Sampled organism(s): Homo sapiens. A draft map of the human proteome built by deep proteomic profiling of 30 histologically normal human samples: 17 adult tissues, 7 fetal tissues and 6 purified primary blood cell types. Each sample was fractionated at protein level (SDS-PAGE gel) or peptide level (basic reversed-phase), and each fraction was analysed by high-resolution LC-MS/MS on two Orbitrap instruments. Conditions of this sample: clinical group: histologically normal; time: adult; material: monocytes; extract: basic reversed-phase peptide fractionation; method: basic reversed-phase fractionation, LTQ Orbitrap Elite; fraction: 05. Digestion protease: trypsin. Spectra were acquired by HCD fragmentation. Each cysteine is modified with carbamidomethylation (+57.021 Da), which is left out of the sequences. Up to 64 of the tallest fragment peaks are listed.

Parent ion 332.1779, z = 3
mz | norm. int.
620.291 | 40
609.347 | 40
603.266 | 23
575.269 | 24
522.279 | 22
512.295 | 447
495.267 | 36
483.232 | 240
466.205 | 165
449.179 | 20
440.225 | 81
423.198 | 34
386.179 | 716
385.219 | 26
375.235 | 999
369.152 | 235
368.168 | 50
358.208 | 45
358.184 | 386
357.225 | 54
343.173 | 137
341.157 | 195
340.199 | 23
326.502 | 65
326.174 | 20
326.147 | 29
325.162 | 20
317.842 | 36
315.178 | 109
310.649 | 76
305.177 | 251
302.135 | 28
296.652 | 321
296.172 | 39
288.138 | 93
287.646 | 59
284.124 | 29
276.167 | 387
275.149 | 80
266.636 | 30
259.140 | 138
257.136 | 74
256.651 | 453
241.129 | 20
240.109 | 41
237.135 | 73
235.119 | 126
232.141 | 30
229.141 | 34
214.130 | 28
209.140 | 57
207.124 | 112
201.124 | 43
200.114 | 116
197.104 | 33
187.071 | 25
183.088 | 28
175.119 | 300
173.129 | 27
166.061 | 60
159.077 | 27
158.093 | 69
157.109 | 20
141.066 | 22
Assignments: 175.119 [y1 +R] | 276.167 [y2 +T] | 375.235 [y3 +V] | 512.295 [y4 +H] | 256.651 [y4²⁺] | 609.347 [y5 +P] | 305.177 [y5²⁺] | 200.114 [b1 +(carb)-R] | 257.136 [b2 +G] | 386.179 [b3 +E] | 483.232 [b4 +P] | 620.291 [b5 +H] | 310.649 [b5²⁺] | 157.109 [y1-H2O] | 158.093 [y1-NH3] | 259.140 [y2-NH3] | 357.225 [y3-H2O] | 358.208 [y3-NH3] | 495.267 [y4-NH3] | 296.172 [y5-H2O²⁺] | 240.109 [b2-NH3] | 368.168 [b3-H2O] | 369.152 [b3-NH3] | 466.205 [b4-NH3] | 603.266 [b5-NH3] | 302.135 [b5-NH3²⁺] | 229.141 [a2] | 358.184 [a3] | 326.174 [p-H2O³⁺] | 326.502 [p-NH3³⁺] | 159.077 [internal GE-CO] | 173.129 [internal VT-CO] | 187.071 [internal GE] | 201.124 [internal VT] | 207.124 [internal PH-CO] | 209.140 [internal HV-CO] | 235.119 [internal PH] | 237.135 [internal HV] | 284.124 [internal GEP]
Top hit: (carb)-RGEPHVTR (secure)
Modified residues: carbamylation on the N-terminus
Calculated monoisotopic mass: 993.5104 Da
Precursor error: +1.4 ppm
Share of listed intensity explained: 80%
Bonds covered: 7 of 7
Precursor neutral mass: 993.512 Da
Order taken from the database: none